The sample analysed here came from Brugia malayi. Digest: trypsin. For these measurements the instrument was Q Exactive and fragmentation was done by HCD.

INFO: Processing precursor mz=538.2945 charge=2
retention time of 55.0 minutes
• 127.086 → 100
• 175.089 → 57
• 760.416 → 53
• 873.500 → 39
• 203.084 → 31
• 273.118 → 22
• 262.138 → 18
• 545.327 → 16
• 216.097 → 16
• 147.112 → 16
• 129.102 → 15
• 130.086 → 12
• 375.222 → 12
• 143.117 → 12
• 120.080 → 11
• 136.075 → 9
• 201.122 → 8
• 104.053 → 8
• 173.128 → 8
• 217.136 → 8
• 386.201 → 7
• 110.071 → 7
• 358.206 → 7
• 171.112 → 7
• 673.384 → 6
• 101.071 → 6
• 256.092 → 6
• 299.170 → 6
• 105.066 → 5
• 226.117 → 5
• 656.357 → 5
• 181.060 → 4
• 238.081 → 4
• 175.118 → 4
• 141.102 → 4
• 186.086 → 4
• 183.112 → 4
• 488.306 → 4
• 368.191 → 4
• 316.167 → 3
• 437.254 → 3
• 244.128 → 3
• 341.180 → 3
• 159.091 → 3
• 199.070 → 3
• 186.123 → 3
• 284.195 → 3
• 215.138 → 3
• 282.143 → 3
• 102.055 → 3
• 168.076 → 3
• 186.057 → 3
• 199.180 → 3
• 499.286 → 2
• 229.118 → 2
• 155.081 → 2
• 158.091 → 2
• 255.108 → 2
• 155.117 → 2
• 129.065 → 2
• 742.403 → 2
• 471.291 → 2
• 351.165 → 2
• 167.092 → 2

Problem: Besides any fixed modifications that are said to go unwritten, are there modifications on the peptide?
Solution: No reportable modification.

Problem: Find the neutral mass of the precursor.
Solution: 1074.574 Da, found by subtracting 1.00728 from the m/z and multiplying the difference by 2.

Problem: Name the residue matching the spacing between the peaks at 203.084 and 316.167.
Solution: Difference 113.083, in line with leucine or isoleucine (L/I) (residue mass 113.084).

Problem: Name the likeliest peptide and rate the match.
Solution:
- AMISQGLLDK (near certain)

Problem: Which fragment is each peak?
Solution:
m/z 147.112: y1
m/z 262.138: y2
m/z 375.222: y3
m/z 488.306: y4
m/z 545.327: y5
m/z 673.384: y6
m/z 760.416: y7
m/z 873.500: y8
m/z 437.254: y8^2
m/z 203.084: b2
m/z 316.167: b3
m/z 129.102: y1-18
m/z 130.086: y1-17
m/z 244.128: y2-18
m/z 656.357: y6-17
m/z 742.403: y7-18
m/z 175.089: a2
m/z 143.117: int. GL-28
m/z 158.091: int. QG-28
m/z 171.112: int. GL
m/z 173.128: int. IS-28
m/z 183.112: int. IS-18
m/z 186.086: int. QG
m/z 201.122: int. IS
m/z 216.097: int. SQ
m/z 229.118: int. LD
m/z 255.108: int. SQG-18
m/z 273.118: int. SQG
m/z 284.195: int. GLL
m/z 299.170: int. QGL
m/z 386.201: int. ISQG
m/z 101.071: imm. Q
m/z 104.053: imm. M

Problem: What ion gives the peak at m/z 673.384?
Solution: The ion observed at m/z 673.384 is y6. It represents the last 6 residues (QGLLDK), charge 1+.

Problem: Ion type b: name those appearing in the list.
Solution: b2 and b3.